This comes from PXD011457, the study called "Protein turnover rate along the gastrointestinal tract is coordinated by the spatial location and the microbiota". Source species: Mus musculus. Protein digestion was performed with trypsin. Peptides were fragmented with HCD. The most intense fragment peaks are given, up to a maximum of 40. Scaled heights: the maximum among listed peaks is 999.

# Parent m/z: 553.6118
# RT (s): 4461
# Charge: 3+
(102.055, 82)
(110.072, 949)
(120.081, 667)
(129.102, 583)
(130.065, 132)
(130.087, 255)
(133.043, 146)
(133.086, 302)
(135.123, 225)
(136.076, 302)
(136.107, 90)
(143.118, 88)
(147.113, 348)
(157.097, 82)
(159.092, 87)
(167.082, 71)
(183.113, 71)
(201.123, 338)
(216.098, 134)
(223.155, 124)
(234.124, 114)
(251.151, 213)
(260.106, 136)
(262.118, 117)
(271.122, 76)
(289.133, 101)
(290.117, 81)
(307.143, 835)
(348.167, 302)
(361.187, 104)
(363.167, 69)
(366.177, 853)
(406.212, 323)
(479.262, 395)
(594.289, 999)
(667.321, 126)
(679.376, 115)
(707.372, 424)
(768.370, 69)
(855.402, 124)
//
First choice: DIHLDLPSTNFVC(cam)K
Estimated probability: 99%
Modified residues: carbamidomethylation on C13; Monoisotopic mass: 1657.8134 Da; Matched intensity: 85%; Cleavages seen: 10 of 13; Protein match: Protein SON (Son, Q9QX47); Residues: 1690-1703; Taxon: Mus musculus; Measured neutral mass: 1657.814 Da; Residues the ladder does not order: D1-H3, N10-F11
Fragment matches: imm. H (110.072), imm. F (120.081), y1-H2O+ (129.102), y1-NH3+ (130.087), imm. C(cam) (133.043), y1+ (147.113), a2+ (201.123), internal-TN (216.098), internal-IH-CO (223.155), internal-NF-CO (234.124), internal-IH (251.151), internal-VC(cam) (260.106), internal-NF (262.118), y2-H2O+ (289.133), y2-NH3+ (290.117), y2+ (307.143), b3-H2O+ (348.167), internal-NFV (361.187), internal-TNF (363.167), b3+ (366.177), y3+ (406.212), b4+ (479.262), b5+ (594.289), y5+ (667.321), a6+ (679.376), b6+ (707.372), y6+ (768.370), y7+ (855.402)